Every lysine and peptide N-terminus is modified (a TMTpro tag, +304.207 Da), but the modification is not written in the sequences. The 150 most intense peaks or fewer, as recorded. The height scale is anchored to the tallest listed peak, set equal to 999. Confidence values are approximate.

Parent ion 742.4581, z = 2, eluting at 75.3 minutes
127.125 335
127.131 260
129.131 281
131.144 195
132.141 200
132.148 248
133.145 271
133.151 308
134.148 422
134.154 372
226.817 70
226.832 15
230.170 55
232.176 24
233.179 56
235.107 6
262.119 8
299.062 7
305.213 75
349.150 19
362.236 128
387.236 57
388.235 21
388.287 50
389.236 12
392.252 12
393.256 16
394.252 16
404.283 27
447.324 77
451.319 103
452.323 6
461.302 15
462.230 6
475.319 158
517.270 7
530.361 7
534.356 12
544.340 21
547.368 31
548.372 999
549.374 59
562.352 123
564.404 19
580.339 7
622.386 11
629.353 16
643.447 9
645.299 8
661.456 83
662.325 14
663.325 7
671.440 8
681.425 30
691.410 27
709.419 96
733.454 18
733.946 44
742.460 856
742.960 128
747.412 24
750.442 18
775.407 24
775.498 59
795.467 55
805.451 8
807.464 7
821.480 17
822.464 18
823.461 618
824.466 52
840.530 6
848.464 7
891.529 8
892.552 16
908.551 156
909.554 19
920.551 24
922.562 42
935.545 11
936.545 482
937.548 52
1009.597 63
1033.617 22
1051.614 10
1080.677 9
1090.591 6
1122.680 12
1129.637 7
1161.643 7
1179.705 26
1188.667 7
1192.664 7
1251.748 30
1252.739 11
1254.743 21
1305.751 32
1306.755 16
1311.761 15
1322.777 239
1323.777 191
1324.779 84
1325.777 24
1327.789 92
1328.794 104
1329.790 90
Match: GISFNIPK, weak, 50% or GISFNLPK, weak, 50%
Leucine and isoleucine cannot be told apart here.
Precursor neutral mass: 1482.902 Da
Ion assignments (top candidate): y1 = 451.32; y2 = 548.37; y3 = 661.46; y4 = 775.50; y5 = 922.56; y6 = 1009.60; y7 = 1122.68; b1 = 362.24; b2 = 475.32; b3 = 562.35; b4 = 709.42; b5 = 823.46; b6 = 936.55; y2-H2O = 530.36; y3-H2O = 643.45; b3-H2O = 544.34; b4-H2O = 691.41; b5-H2O = 805.45; a2 = 447.32; a3 = 534.36; a4 = 681.43; a5 = 795.47; a6 = 908.55; precursor-H2O++ = 733.45; precursor-NH3++ = 733.95; precursor++ = 742.46; int. SF = 235.11; int. FN = 262.12; int. SFN = 349.15; tag ion = 305.21; reporter = 127.13; reporter = 127.13; reporter = 129.13; reporter = 131.14; reporter = 132.14; reporter = 132.15; reporter = 133.15; reporter = 133.15; reporter = 134.15; reporter = 134.15; y1 isotope = 452.32; y2 isotope = 549.37; precursor++ isotope = 742.96; b5 isotope = 824.47; a6 isotope = 909.55; b6 isotope = 937.55
Further peaks fit a co-eluting peptide: VAFQAVIK [z=2] - y2 = 564.40; b3 = 622.39; b4 = 750.44; b5 = 821.48; b6 = 920.55; y7 = 1080.68

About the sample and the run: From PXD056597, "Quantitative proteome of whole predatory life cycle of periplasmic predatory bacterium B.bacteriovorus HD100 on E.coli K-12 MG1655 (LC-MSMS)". Sampled organism(s): Bdellovibrio bacteriovorus HD100. Sample conditions: strain: HD100 and K-12 MG1655; material: cell pellet; genotype: wild type; medium: Ca/HEPES buffer. Enzyme used for proteolysis: trypsin. What were the spectra measured on? Orbitrap Fusion Lumos.